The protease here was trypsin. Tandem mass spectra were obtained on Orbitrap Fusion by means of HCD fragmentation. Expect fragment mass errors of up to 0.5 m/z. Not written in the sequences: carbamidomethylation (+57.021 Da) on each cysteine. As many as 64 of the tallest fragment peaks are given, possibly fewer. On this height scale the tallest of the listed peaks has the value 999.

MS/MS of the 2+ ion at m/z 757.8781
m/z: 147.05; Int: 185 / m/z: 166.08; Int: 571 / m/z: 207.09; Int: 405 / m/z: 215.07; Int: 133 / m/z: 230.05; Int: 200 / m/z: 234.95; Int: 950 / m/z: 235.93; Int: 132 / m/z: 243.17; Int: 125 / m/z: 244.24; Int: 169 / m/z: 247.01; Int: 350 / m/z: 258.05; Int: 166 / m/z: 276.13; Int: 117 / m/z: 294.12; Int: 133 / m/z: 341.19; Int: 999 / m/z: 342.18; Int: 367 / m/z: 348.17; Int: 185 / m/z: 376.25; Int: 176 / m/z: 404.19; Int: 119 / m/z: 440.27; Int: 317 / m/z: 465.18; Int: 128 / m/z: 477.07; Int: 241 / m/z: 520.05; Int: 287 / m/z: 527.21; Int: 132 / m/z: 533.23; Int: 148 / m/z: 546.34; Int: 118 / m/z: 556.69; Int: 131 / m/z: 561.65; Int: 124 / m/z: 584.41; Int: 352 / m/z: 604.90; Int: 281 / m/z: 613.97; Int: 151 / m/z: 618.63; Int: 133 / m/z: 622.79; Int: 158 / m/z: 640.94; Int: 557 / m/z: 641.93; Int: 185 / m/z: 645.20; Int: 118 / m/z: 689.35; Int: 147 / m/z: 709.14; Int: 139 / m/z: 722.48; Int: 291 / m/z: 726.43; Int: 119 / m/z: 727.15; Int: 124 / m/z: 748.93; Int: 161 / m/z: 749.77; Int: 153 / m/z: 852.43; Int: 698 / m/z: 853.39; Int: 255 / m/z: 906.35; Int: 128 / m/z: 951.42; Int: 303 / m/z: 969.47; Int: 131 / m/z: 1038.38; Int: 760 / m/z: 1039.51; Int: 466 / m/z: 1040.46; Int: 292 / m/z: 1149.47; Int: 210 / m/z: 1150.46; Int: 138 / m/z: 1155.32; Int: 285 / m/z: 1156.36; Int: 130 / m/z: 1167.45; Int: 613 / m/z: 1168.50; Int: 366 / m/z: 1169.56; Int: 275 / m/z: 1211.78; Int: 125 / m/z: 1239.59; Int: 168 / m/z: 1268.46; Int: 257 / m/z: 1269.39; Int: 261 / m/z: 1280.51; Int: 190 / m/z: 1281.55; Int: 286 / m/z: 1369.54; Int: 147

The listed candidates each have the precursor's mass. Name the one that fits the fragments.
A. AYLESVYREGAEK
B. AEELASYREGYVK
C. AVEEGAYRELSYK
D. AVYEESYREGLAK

It's A: AYLESVYREGAEK. How many b and y ions match? 19 for A, 4 for B, 2 for C and 3 for D.

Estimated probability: 0.99
Annotated peaks:
  147.05 y1
  207.09 a2
  234.95 b2
  258.05 y2-H2O
  276.13 y2
  348.17 b3
  404.19 y4
  477.07 b4
  533.23 y5
  584.41 y10++
  640.94 y11++
  645.20 b6-H2O
  689.35 y6
  722.48 y12++
  748.93 precursor-H2O++
  852.43 y7
  853.39 y7 isotope
  951.42 y8
  1038.38 y9
  1039.51 y9 isotope
  1149.47 y10-H2O
  1167.45 y10
  1239.59 b11
  1280.51 y11